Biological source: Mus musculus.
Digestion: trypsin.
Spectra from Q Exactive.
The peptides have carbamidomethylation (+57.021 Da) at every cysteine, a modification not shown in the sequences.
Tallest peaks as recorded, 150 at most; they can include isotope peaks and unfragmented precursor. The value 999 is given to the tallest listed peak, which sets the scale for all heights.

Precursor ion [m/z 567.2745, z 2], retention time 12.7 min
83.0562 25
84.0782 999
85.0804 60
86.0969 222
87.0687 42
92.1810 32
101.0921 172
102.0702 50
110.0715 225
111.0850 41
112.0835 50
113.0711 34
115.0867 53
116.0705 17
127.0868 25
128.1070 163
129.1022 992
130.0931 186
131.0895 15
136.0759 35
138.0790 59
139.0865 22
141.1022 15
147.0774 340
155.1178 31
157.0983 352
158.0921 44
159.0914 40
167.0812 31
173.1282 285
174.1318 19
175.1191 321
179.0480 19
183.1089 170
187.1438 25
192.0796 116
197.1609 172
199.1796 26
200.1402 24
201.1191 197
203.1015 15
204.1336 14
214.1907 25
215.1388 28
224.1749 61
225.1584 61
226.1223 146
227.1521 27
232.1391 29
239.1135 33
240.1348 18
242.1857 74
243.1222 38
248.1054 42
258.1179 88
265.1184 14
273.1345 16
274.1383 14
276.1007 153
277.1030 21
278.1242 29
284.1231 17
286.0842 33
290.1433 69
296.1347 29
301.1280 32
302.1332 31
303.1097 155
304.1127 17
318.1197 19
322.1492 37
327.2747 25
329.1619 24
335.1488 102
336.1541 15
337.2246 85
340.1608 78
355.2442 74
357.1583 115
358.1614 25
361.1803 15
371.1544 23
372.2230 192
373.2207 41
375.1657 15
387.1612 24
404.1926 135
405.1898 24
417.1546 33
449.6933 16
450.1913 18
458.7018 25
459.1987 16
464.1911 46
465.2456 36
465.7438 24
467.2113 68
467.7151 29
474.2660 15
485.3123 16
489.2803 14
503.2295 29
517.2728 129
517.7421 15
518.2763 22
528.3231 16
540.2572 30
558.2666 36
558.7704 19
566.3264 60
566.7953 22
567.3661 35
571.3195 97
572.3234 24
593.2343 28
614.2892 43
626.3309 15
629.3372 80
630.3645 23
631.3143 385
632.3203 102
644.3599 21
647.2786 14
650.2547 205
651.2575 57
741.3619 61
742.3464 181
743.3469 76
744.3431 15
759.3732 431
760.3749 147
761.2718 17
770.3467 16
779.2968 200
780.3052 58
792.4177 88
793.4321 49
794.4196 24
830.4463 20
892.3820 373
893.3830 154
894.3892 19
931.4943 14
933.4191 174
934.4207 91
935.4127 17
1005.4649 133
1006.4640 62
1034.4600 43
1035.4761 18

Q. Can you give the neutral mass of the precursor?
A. The calculation (m/z − 1.00728) × 2 returns 1132.534 Da.

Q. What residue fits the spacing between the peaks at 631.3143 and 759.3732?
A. The observed gap, 128.0589, agrees with the residue mass of glutamine (Q), 128.0586.

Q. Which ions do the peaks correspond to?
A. {"86.0969": "imm(L/I)", "129.1022": "a1", "157.0983": "b1", "158.0921": "y1-NH3", "175.1191": "y1", "200.1402": "a2", "290.1433": "y2", "357.1583": "b3-H2O", "358.1614": "b3-H2O isotope", "375.1657": "b3", "387.1612": "y3-NH3", "404.1926": "y3", "503.2295": "b4", "517.2728": "y4", "518.2763": "y4 isotope", "558.2666": "p-H2O^2", "558.7704": "p-H2O^2 isotope", "614.2892": "y5-NH3", "631.3143": "y5", "632.3203": "y5 isotope", "741.3619": "y6-H2O", "742.3464": "y6-NH3", "743.3469": "y6-NH3 isotope", "759.3732": "y6", "760.3749": "y6 isotope"}

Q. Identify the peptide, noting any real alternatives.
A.
1) [Carbamyl]-LAM[Oxidation]QNLNDR	0.90